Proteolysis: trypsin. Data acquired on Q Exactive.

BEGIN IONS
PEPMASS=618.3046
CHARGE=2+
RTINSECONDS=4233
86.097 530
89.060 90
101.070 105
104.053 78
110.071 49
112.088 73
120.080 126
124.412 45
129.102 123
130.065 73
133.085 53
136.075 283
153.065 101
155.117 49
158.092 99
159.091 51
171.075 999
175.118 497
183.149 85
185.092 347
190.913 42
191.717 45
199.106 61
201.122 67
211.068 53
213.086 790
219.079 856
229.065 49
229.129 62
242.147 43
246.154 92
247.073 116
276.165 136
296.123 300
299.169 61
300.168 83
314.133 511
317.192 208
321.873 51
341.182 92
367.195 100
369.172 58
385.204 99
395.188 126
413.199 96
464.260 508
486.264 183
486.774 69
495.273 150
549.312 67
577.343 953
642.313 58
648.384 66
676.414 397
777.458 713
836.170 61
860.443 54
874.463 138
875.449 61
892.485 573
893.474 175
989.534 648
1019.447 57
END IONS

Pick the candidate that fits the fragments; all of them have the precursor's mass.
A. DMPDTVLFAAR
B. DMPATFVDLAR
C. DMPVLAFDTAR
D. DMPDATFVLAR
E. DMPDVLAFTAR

Final answer: A, DMPDTVLFAAR. Matched b and y ions stand at 11 for A, 6 for B, 6 for C, 7 for D and 7 for E.

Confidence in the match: 99%
Assignments: 175.118: y1, 246.154: y2, 317.192: y3, 464.260: y4, 577.343: y5, 676.414: y6, 777.458: y7, 892.485: y8, 989.534: y9, 495.273: y9^2+, 247.073: b2, 158.092: y1-NH3, 229.129: y2-NH3, 300.168: y3-NH3, 486.264: y9-H2O^2+, 229.065: b2-H2O, 219.079: a2, 185.092: internal PD-CO, 201.122: internal TV, 213.086: internal PD, 296.123: internal PDT-H2O, 314.133: internal PDT, 413.199: internal PDTV, 86.097: imm. L/I, 104.053: imm. M, 112.088: imm. R-NH3, 120.080: imm. F